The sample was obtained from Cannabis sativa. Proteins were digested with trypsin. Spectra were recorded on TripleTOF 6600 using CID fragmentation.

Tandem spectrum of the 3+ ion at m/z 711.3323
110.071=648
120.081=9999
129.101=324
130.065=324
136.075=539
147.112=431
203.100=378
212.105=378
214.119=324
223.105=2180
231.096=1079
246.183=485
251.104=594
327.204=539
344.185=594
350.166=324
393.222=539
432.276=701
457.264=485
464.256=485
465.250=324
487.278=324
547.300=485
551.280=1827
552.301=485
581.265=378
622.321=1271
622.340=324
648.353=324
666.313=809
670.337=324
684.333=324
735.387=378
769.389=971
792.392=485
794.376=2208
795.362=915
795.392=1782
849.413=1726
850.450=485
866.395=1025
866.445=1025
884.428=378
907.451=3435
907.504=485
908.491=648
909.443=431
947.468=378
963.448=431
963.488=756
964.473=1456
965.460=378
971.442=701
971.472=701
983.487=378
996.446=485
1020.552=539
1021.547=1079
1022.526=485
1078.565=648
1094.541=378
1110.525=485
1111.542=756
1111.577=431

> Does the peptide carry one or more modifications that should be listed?
Yes, modified as follows: oxidation on M17.

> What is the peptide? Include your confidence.
SYVNSQTSFFSDFASAM(ox)VK, probability 99%

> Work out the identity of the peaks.
147.112 is y1 | 246.183 is y2 | 393.222 is y3 | 464.256 is y4 | 551.280 is y5 | 622.321 is y6 | 769.389 is y7 | 884.428 is y8 | 971.442 is y9 | 251.104 is b2 | 350.166 is b3 | 129.101 is y1-H2O | 866.395 is y8-H2O | 907.451 is y9-CH4SO | 996.446 is b9-H2O | 223.105 is a2 | 214.119 is int. VN | 120.081 is imm F | 136.075 is imm Y

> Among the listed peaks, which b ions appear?
b2 and b3.

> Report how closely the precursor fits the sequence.
Taking 711.3262 as the calculated m/z, the error equals +8.6 ppm.

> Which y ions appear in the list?
y1, y2, y3, y4, y5, y6, y7, y8 and y9.

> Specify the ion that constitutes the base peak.
The peak at m/z 120.081 comes from imm F, that is, the immonium ion of phenylalanine.